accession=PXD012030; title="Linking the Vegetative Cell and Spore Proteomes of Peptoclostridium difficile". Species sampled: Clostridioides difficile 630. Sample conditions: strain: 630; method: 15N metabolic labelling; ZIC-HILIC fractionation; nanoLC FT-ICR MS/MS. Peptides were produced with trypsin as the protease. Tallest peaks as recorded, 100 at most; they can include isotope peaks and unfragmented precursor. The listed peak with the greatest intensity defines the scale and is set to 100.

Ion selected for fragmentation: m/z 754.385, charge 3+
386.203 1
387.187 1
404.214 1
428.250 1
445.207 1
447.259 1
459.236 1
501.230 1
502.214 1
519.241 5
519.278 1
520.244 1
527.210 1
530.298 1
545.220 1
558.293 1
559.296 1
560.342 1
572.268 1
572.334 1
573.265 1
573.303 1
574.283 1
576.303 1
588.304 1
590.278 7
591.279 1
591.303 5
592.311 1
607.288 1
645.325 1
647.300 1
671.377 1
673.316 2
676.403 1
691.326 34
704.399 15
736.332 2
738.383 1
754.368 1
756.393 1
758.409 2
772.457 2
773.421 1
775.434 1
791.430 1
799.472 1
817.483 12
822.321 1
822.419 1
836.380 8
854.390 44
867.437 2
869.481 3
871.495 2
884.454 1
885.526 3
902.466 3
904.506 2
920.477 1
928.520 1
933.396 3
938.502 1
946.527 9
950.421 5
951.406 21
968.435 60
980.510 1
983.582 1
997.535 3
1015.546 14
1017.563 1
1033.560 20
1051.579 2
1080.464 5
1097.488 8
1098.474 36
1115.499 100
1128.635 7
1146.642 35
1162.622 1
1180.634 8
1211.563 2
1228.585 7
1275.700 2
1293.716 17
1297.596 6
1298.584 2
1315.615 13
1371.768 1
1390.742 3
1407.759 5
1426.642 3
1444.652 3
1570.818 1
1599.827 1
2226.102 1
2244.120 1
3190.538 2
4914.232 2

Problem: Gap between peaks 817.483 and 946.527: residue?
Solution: The residue mass of glutamate (E) is 129.043, which matches the gap of 129.044.

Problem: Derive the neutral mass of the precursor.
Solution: 2260.133 Da, obtained as 3 × (m/z − 1.00728).

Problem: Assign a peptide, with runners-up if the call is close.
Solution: KEGLYIIESLFNYTADQEK
P(correct): 0.99
Not ruled out: nothing close

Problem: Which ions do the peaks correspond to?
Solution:
y9 1115.499
y8 968.435
y7 854.390
y9-NH3 1098.474
b10 1146.642
y6 691.326
y8-NH3 951.406
b9 1033.560
b11 1293.716
b6 704.399
b9-H2O 1015.546
y11 1315.615
b7 817.483
b8 946.527
y7-H2O 836.380
y9-H2O 1097.488
b10-H2O 1128.635
y5 590.278
y10 1228.585
y11-H2O 1297.596
y8-H2O 950.421
b12 1407.759
y4 519.241
b12-NH3 1390.742
y12 1444.652
y12-H2O 1426.642
y6-H2O 673.316
b11-H2O 1275.700
y10-NH3 1211.563
b8-H2O 928.520
y3 404.214
b7-H2O 799.472
b13 1570.818
y4 isotope 520.244
y3-NH3 387.187
b4 428.250
y3-H2O 386.203
b5-H2O 573.303
a6 676.403
b5-NH3 574.283
y5-H2O 572.268
y5 isotope 591.279
int YIIE 519.278
int GLYI 447.259
y4-NH3 502.214
y4-H2O 501.230

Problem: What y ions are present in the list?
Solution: y3, y4, y5, y6, y7, y8, y9, y10, y11 and y12.

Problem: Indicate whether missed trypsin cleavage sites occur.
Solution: The chain stayed uncut after K1, which makes 1.